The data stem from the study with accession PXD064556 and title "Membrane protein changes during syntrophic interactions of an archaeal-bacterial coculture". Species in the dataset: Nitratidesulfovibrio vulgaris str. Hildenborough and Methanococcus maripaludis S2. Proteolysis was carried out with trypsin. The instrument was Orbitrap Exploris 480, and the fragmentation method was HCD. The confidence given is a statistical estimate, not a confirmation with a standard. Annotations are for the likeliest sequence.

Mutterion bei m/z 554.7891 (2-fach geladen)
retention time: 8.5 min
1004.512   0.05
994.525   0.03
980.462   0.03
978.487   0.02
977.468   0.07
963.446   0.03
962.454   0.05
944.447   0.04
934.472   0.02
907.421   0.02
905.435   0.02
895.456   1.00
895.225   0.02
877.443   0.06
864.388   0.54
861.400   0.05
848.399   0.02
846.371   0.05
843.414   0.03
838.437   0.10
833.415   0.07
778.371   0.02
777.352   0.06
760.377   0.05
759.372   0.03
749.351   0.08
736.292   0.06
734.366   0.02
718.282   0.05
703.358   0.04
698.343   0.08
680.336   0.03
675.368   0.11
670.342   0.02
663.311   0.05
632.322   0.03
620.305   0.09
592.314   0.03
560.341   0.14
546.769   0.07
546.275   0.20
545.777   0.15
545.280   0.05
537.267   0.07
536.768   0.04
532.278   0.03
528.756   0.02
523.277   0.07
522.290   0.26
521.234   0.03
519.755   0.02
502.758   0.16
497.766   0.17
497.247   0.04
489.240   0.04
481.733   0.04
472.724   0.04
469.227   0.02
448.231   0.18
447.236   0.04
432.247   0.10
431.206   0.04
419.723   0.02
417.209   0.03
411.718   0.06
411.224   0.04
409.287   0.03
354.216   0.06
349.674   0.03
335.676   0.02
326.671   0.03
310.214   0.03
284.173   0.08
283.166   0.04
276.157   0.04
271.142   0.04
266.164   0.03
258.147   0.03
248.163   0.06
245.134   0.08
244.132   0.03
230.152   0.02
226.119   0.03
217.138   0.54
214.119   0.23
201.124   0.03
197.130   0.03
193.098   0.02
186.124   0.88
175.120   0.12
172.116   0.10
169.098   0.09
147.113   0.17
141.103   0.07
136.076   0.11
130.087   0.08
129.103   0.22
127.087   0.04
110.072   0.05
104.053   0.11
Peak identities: 147.113 [y1 +K] | 276.157 [y2 +E] | 432.247 [y4 +GV] | 560.341 [y5 +K] | 675.368 [y6 +D] | 838.437 [y7 +Y] | 419.723 [y7²⁺] | 895.456 [y8 +G] | 448.231 [y8²⁺] | 994.525 [y9 +V] | 497.766 [y9²⁺] | 214.119 [b2 +NV] | 271.142 [b3 +G] | 833.415 [b8] | 417.209 [b8²⁺] | 962.454 [b9 +E] | 481.733 [b9²⁺] | 129.103 [y1-H2O] | 130.087 [y1-NH3] | 258.147 [y2-H2O] | 877.443 [y8-H2O] | 944.447 [b9-H2O] | 472.724 [b9-H2O²⁺] | 186.124 [a2] | 934.472 [a9] | 545.777 [prec-H2O²⁺] | 546.275 [prec-NH3²⁺] | 244.132 [int DK] | 136.076 [Imm-Y]
Call: NVGYDKGVEK (firm)
Elemental formula: C48H77N13O17
Explained intensity: 49%
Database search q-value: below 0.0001
Species: Methanococcus maripaludis
Precursor neutral mass: 1107.564 Da
Probably mixed in: MISNSEYHK, 2+, precursor 554.76. Ions: 245.134 [b2] | 284.173 [y2] | 447.236 [y3] | 663.311 [y5] | 777.352 [y6] | 864.388 [y7] | 977.468 [y8]